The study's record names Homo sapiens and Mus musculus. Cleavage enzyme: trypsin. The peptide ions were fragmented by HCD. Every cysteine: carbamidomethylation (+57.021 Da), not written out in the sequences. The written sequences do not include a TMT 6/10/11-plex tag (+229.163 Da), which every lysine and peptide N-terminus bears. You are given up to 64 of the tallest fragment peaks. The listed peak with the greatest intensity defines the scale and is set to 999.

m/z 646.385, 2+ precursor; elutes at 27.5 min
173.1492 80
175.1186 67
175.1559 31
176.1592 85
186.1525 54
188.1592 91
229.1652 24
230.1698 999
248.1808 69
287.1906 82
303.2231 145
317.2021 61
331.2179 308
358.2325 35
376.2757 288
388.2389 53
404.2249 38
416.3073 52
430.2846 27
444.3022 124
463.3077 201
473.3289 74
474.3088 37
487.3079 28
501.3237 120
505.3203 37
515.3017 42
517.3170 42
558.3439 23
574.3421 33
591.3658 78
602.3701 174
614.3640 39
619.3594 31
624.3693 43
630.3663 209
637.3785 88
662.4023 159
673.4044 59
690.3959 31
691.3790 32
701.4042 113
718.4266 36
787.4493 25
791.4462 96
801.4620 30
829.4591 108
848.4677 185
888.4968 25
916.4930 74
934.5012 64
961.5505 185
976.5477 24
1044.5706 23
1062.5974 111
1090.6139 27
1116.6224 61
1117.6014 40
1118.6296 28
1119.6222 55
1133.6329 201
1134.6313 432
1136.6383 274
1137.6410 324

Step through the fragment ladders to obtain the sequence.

Precursor: m/z 646.385; charge: 2+; neutral mass: 1290.755 Da.

y fragments, read from the C-terminus, starting with one water and one proton (19.018):
y1 376.2757: +357.2579 = K(+229.16)
y2 463.3077: +87.0320 = S
y3 591.3658: +128.0581 = Q
y4 662.4023: +71.0365 = A
y5 791.4462: +129.0439 = E
y6 848.4677: +57.0215 = G
y7 961.5505: +113.0828 = L/I
From the end of the y ladder to the whole peptide (MH+): 330.21 = T with the terminal +229.16

The b ladder begins at 1.007 (a proton) and is read from the N-terminus:
b1 331.2179: +330.2106 = T with the terminal +229.16
b2 444.3022: +113.0843 = L/I
b3 501.3237: +57.0215 = G
b4 630.3663: +129.0426 = E
b5 701.4042: +71.0379 = A
b6 829.4591: +128.0549 = Q
b7 916.4930: +87.0339 = S
Last b -> MH+ - H2O (whole peptide): 357.26 = K(+229.16)

The assignment is TLGEAQSK, and calculation gives its mass as 1290.755 Da. Note that the steps do not separate L from I.

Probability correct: 99%
Matched peaks: 230.1698 is tag ion, 303.2231 is a(1), 331.2179 is b(1), 376.2757 is y(1), 416.3073 is a(2), 444.3022 is b(2), 463.3077 is y(2), 473.3289 is a(3), 501.3237 is b(3), 574.3421 is y(3)-NH3, 591.3658 is y(3), 602.3701 is a(4), 630.3663 is b(4), 637.3785 is precursor-H2O^2+, 662.4023 is y(4), 673.4044 is a(5), 701.4042 is b(5), 791.4462 is y(5), 801.4620 is a(6), 829.4591 is b(6), 848.4677 is y(6), 888.4968 is a(7), 916.4930 is b(7), 961.5505 is y(7)